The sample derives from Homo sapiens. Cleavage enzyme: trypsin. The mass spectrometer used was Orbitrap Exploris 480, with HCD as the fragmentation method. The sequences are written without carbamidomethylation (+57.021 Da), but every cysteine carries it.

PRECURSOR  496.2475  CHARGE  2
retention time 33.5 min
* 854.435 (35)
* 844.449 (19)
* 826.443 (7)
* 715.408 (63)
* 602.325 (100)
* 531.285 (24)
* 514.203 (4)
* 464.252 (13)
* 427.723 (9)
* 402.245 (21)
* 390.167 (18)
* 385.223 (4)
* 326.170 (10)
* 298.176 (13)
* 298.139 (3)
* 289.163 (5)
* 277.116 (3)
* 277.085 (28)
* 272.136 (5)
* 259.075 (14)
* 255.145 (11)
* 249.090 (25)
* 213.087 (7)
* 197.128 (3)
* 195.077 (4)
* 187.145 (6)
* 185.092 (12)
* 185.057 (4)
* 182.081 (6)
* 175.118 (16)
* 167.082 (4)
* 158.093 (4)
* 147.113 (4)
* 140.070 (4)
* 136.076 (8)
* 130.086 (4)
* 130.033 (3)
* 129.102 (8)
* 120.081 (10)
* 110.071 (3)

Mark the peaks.
175.118 → y1 +R
289.163 → y2 +N
402.245 → y3 +L
531.285 → y4 +E
602.325 → y5 +A
715.408 → y6 +I
844.449 → y7 +E
277.085 → b2 +M(+15.99)E
390.167 → b3 +I
158.093 → y1-NH3
272.136 → y2-NH3
826.443 → y7-H2O
213.087 → b2-CH4SO
259.075 → b2-H2O
326.170 → b3-CH4SO
249.090 → a2

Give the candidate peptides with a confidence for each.
- M(+15.99)EIAELNR (prob. 99%)

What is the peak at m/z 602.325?
m/z 602.325 = y5; the last 5 residues (AELNR), charge 1+.

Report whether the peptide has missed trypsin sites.
It has none.